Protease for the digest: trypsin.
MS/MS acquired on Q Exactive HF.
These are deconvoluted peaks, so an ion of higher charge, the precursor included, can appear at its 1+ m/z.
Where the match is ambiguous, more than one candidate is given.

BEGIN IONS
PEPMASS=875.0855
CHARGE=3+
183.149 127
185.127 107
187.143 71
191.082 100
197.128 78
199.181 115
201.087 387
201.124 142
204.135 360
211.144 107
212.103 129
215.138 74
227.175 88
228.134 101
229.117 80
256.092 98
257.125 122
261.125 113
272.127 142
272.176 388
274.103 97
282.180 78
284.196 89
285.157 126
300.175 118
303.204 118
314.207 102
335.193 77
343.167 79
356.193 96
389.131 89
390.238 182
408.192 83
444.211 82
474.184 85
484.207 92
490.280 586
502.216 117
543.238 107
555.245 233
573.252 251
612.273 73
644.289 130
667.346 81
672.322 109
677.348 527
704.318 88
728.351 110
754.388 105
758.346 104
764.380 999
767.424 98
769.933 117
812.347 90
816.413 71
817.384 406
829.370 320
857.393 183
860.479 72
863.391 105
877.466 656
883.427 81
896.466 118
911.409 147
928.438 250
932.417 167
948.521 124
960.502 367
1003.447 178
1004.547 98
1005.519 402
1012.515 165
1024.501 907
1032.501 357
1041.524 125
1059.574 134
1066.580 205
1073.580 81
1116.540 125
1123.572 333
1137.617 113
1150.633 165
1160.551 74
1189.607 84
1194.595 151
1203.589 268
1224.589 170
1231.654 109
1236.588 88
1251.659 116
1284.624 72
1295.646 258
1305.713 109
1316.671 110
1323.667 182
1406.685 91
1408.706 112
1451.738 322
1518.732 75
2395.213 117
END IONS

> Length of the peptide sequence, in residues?
Residue count: 27.

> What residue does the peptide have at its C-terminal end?
K = lysine.

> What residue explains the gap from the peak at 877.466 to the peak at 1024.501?
Observed 147.035, residue mass 147.035, matched to methionine (M) with oxidation.

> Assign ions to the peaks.
204.135,y2
303.204,y3
390.238,y4
677.348,y7
764.380,y8
877.466,y9
1024.501,y10
1123.572,y11
201.087,b2
272.127,b3
474.184,b5
573.252,b6
644.289,b7
829.370,b9
928.438,b10
1041.524,b11
960.502,y10-CH4SO
1059.574,y11-CH4SO
1518.732,y16-CH4SO
555.245,b6-H2O
812.347,b9-NH3
911.409,b10-NH3
256.092,int ASD-H2O
257.125,int ANA
274.103,int ASD
284.196,int AVI
285.157,int VAN
356.193,int VANA
389.131,int DGTD

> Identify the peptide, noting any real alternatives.
AEASDVANAVIDGTDAVM[+15.9949]LSGETSVGK [confident, 99%]

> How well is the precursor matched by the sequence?
+0.6 ppm, based on a calculated m/z of 875.0850.

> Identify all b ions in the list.
b2, b3, b5, b6, b7, b9, b10 and b11.

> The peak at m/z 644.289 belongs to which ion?
Identity of m/z 644.289: b7 - the first 7 residues (AEASDVA), charge 1+.

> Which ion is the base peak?
m/z 764.380 corresponds to y8, i.e. the last 8 residues (SGETSVGK), charge 1+.